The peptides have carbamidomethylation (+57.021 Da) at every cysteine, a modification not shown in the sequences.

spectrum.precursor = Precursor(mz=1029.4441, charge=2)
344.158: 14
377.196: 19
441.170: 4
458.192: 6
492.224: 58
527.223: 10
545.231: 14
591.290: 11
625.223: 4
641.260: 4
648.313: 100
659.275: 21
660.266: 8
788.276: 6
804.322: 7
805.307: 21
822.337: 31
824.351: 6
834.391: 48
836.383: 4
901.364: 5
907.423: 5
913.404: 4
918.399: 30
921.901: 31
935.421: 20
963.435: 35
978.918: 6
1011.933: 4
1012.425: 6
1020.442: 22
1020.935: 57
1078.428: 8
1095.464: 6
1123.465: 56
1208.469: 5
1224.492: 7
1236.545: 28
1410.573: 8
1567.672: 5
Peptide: TNQNSNYLCEWGVDMAR 99%
Modified residues: only the fixed ones; Share of listed intensity explained: 91%; Bonds covered: 13 of 16; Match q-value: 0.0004; Protein match: Glucosidase (DAPK24_055130, A0AAV5RC91); Protein's organism: Pichia kluyveri; Observed mass: 2056.874 Da; Residues the ladder does not order: N4-S5, M15-R17
Explained peaks:
b3+	344.158
y3+	377.196
b4-NH3+	441.170
y4+	492.224
b5-H2O+	527.223
b5+	545.231
y5+	591.290
b6-H2O+	641.260
y6+	648.313
b6+	659.275
b7-H2O+	804.322
b7-NH3+	805.307
b7+	822.337
y7+	834.391
a8+	907.423
b8-NH3+	918.399
y15++	921.901
b8+	935.421
y8+	963.435
y16++	978.918
parent-H2O++	1020.442
parent-NH3++	1020.935
b9-NH3+	1078.428
y9+	1123.465
b10+	1224.492
y10+	1236.545
b11+	1410.573

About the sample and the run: The study's record names Pichia kudriavzevii and Pichia kluyveri. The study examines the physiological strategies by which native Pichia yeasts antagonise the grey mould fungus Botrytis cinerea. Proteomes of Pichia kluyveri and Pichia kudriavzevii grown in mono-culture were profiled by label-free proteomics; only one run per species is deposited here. Experimental condition: material: cells from culture; treatment: mono-culture. The protein sample was treated with trypsin for digestion. Acquisition instrument: timsTOF Pro.